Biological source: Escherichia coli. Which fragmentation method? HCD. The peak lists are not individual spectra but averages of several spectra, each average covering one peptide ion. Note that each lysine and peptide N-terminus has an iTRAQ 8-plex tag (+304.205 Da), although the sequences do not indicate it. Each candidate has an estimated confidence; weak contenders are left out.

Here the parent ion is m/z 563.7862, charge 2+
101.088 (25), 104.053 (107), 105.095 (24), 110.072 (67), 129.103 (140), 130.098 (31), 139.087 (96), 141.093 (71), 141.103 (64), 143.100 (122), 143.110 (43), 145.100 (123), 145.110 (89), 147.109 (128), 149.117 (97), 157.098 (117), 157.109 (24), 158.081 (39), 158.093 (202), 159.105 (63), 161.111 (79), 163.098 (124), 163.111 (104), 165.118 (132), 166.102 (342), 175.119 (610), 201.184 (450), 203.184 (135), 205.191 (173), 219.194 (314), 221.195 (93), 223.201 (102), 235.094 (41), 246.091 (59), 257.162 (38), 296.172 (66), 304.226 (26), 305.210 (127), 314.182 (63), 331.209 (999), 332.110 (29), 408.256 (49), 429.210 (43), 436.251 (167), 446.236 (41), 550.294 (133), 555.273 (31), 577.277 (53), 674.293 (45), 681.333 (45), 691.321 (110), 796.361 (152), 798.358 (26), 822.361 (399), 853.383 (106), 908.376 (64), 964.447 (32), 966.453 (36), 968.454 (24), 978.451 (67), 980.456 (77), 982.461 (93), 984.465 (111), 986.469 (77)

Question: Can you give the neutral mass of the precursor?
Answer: First m/z − 1.00728, then × 2: 1125.558 Da.

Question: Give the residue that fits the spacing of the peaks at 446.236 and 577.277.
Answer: The peaks are 131.041 apart, matching methionine (M) with residue mass 131.040.

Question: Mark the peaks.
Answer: y1 at 175.119; y3 at 331.209; y4 at 446.236; y5 at 577.277; y6 at 691.321; b1 at 436.251; b2 at 550.294; b3 at 681.333; b4 at 796.361; b5 at 853.383; y1-H2O at 157.109; y1-NH3 at 158.093; y2-NH3 at 257.162; y3-NH3 at 314.182; y4-NH3 at 429.210; y6-NH3 at 674.293; a1 at 408.256; p-NH3^2+ at 555.273; imm M at 104.053; tag ion at 305.210

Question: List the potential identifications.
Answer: MNMDGVR
Confidence: secure
Alternative assignments: none

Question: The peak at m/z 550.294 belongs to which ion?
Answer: At m/z 550.294 the ion is b2, which denotes the first 2 residues (MN), charge 1+.